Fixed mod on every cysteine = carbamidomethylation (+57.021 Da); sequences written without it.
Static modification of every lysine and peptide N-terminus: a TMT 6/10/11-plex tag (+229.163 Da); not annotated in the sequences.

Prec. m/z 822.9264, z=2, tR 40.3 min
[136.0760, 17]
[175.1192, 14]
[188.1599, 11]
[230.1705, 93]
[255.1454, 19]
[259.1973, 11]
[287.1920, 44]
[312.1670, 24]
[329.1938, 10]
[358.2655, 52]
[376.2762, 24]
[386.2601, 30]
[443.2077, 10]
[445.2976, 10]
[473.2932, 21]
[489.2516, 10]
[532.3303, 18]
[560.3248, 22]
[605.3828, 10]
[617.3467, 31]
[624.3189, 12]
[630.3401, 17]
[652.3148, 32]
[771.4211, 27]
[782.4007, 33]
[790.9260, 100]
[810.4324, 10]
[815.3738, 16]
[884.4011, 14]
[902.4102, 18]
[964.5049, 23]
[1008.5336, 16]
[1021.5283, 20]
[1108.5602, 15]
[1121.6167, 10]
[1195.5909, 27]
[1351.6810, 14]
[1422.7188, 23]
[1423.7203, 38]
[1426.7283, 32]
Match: GVSSGPGPM(ox)GLMGPR (99%)
Calculated monoisotopic mass: 1643.8326 Da | Bond coverage: 9 of 14 | Protein match: Collagen alpha-2(I) chain (Col1a2, Q01149) | Protein's organism: Mus musculus | Neutral mass: 1643.838 Da | Residues whose order the peaks leave open: P6-G7, P8-M9, G10-M12, G13-P14
Assignments:
[136.0760, 17] <unassigned>
[175.1192, 14] <y1>
[188.1599, 11] <unassigned>
[230.1705, 93] <whole tag>
[255.1454, 19] <y2-NH3>
[259.1973, 11] <a1>
[287.1920, 44] <b1>
[312.1670, 24] <y3-NH3>
[329.1938, 10] <y3>
[358.2655, 52] <a2>
[376.2762, 24] <unassigned>
[386.2601, 30] <b2>
[443.2077, 10] <y4-NH3>
[445.2976, 10] <a3>
[473.2932, 21] <b3>
[489.2516, 10] <unassigned>
[532.3303, 18] <a4>
[560.3248, 22] <b4>
[605.3828, 10] <unassigned>
[617.3467, 31] <b5>
[624.3189, 12] <unassigned>
[630.3401, 17] <y6>
[652.3148, 32] <unassigned>
[771.4211, 27] <b7>
[782.4007, 33] <unassigned>
[790.9260, 100] <parent-CH4SO++>
[810.4324, 10] <y8-CH4SO>
[815.3738, 16] <unassigned>
[884.4011, 14] <unassigned>
[902.4102, 18] <unassigned>
[964.5049, 23] <y10-CH4SO>
[1008.5336, 16] <b10-CH4SO>
[1021.5283, 20] <y11-CH4SO>
[1108.5602, 15] <y12-CH4SO>
[1121.6167, 10] <b11-CH4SO>
[1195.5909, 27] <y13-CH4SO>
[1351.6810, 14] <unassigned>
[1422.7188, 23] <unassigned>
[1423.7203, 38] <unassigned>
[1426.7283, 32] <unassigned>
Looks chimeric with: DSGYYSLTAENSSGSDTQK, charge 3, m/z 823.40; its peaks: y1 376.28, b3 489.25, y3 605.38, b4 652.31, b5 815.37, b6 902.41

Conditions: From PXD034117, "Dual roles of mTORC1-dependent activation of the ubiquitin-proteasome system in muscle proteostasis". The sample under study is from Mus musculus. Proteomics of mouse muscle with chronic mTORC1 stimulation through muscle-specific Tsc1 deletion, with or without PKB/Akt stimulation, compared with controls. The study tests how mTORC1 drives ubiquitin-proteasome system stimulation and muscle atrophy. Proteins were digested with trypsin. Measurements were performed with Q Exactive HF as the instrument.